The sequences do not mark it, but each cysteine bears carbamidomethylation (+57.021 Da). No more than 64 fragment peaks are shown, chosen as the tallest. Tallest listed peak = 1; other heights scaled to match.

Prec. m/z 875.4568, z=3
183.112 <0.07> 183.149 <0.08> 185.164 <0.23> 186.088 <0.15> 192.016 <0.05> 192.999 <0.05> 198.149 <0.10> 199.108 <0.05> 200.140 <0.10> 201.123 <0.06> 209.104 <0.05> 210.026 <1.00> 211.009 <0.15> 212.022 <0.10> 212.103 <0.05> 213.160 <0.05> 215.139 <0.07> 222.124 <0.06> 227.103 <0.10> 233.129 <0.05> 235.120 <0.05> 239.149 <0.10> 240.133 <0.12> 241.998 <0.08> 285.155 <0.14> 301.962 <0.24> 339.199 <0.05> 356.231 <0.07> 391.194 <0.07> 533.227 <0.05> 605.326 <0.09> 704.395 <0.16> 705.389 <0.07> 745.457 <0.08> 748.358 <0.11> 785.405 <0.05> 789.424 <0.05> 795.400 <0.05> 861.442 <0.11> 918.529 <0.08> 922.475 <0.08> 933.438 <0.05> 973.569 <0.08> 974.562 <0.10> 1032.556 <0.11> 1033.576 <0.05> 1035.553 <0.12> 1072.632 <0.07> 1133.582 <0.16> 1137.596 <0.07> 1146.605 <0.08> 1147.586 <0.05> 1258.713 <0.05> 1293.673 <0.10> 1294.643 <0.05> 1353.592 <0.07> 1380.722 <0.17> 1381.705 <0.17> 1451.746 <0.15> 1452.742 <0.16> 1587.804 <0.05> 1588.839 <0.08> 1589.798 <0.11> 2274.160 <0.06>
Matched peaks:
391.19	y3 +TDR
605.33	y5 +TI
704.40	y6 +V
918.53	y8 +TI
1032.56	y9 +N
1147.59	y10 +N[+0.9840]
1294.64	y11 +F
1381.71	y12 +S
1452.74	y13 +A
1589.80	y14 +H
795.40	y14²⁺
356.23	b3 +KQV
785.41	b8
922.48	b9 +H
1035.55	b10 +I
239.15	b2-H2O
240.13	b2-NH3
339.20	b3-NH3
Sequence: KQVSDGVAHIHASFN[+0.9840]NTIVTITDR - 45% or KQVSDGVAHIHASFNNTIVTITDR at M+1 - 15% or KQVSDGVAHIHASFNN[+0.9840]TIVTITDR - 10%

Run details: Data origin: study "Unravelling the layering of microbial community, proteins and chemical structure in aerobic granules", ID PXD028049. Sample conditions: organism: microbial community (aerobic granular sludge); extract: cation exchange resin layer extraction, protein. Peptides were generated by digestion with trypsin. Recorded on Q Exactive HF.